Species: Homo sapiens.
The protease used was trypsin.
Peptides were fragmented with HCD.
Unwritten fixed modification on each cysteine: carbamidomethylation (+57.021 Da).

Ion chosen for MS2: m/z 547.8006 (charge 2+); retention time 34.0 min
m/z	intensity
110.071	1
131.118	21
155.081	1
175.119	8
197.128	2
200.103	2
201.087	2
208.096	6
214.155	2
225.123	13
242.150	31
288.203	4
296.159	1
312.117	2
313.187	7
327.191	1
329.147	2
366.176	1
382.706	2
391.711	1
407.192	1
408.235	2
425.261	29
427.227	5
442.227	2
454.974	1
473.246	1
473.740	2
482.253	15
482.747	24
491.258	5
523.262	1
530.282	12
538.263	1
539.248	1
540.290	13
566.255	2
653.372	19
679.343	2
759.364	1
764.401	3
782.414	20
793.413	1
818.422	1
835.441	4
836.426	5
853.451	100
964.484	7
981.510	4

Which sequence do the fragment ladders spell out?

The precursor sits at m/z 547.8006 with charge 2+, so the neutral mass is 1093.587 Da.

The y-ion series, read from the C-terminus, with a start of 19.018 (water plus a proton):
y1 175.119: +156.101 = R
y2 288.203: +113.084 = L/I
y3 425.261: +137.058 = H
y4 540.290: +115.029 = D
y5 653.372: +113.082 = L/I
y6 782.414: +129.042 = E
y7 853.451: +71.037 = A
y8 981.510: +128.059 = Q
Step from the last y ion to MH+: 113.08 = L/I

In the b series, reading runs from the N-terminus and begins at a proton (1.007):
b2 242.150: +241.143 = perhaps L/I + Q (order unknown)
b3 313.187: +71.037 = A
b4 442.227: +129.040 = E

The matched sequence, LQAELDHLR, has a theoretical mass of 1093.588 Da. Note that the steps do not separate L from I.

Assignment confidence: confident, 99%
Assignments: 853.451 [y7] | 242.150 [b2] | 425.261 [y3] | 482.747 [y8-NH3++] | 782.414 [y6] | 653.372 [y5] | 482.253 [y8-H2O++] | 225.123 [b2-NH3] | 540.290 [y4] | 175.119 [y1] | 964.484 [y8-NH3] | 313.187 [b3] | 427.227 [y7++] | 491.258 [y8++] | 836.426 [y7-NH3] | 981.510 [y8] | 288.203 [y2] | 835.441 [y7-H2O] | 764.401 [y6-H2O] | 214.155 [a2] | 408.235 [y3-NH3] | 201.087 [internal AE] | 442.227 [b4] | 200.103 [internal QA] | 329.147 [internal QAE] | 382.706 [y6-H2O++] | 327.191 [y5++] | 523.262 [y4-NH3] | 110.071 [immonium H] | 391.711 [y6++] | 366.176 [internal LDH] | 296.159 [b3-NH3]